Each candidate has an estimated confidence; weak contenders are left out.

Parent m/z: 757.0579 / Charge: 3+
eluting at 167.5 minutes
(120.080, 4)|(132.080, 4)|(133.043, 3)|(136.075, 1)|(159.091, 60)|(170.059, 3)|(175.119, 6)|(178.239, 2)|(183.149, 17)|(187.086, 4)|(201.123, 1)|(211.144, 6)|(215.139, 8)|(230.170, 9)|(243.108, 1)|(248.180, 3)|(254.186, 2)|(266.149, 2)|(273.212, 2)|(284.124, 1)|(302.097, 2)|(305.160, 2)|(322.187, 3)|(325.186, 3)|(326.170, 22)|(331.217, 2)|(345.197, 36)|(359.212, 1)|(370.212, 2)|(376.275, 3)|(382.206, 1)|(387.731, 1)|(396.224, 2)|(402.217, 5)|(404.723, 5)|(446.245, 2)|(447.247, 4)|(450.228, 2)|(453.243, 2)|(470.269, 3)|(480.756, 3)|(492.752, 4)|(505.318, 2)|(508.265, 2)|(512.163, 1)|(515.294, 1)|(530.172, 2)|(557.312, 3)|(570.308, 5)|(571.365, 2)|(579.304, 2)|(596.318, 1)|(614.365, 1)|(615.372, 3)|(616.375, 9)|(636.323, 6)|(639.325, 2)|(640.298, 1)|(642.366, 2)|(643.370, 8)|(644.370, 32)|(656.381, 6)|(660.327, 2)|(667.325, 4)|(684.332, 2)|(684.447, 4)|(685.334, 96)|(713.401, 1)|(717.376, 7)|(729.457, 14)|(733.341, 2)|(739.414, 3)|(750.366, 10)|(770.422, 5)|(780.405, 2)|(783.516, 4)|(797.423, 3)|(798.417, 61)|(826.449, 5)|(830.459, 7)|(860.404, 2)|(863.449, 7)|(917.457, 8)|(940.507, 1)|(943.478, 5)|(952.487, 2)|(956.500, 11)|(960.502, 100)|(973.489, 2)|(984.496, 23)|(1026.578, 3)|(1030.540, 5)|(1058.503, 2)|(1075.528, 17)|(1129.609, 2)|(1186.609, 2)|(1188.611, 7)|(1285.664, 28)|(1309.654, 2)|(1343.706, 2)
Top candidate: (tmt)-N(deam)GPADIWPLDPLNGAWFR [0.99]
Chemical formula: C104[13C]4H154N25[15N]O28
Theoretical neutral mass: 2268.1530 Da
Precursor error: -0.5 ppm
Matched intensity: 72%
From protein: N-acylethanolamine-hydrolyzing acid amidase (NAAA, A0ABI7X3X2)
Residues whose order the peaks leave open: P3-A4
Ions assigned: 175.119 is y1, 322.187 is y2, 508.265 is y3, 579.304 is y4, 636.323 is y5, 750.366 is y6, 863.449 is y7, 960.502 is y8, 480.756 is y8^2+, 1075.528 is y9, 1188.611 is y10, 1285.664 is y11, 345.197 is b1, 402.217 is b2, 570.308 is b4, 685.334 is b5, 798.417 is b6, 984.496 is b7, 1309.654 is b10, 305.160 is y2-17, 733.341 is y6-17, 943.478 is y8-17, 1058.503 is y9-17, 667.325 is b5-18, 780.405 is b6-18, 770.422 is a6, 956.500 is a7, 183.149 is int(PL-28), 211.144 is int(PL), 243.108 is int(NGA), 284.124 is int(PAD), 325.186 is int(PLN), 326.170 is int(PLD), 382.206 is int(PLNG), 453.243 is int(PLNGA), 639.325 is int(PLNGAW), 120.080 is imm. F, 159.091 is imm. W, 230.170 is cleaved tag

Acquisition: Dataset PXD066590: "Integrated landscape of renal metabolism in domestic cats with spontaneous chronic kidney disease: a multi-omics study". The specimen is from Felis catus. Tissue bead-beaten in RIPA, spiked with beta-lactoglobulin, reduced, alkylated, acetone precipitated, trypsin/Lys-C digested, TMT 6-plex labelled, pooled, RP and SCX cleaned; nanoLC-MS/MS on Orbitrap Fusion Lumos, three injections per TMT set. Conditions of this sample: material: kidney cortex. Digest: trypsin. Spectra were acquired on Orbitrap Fusion Lumos.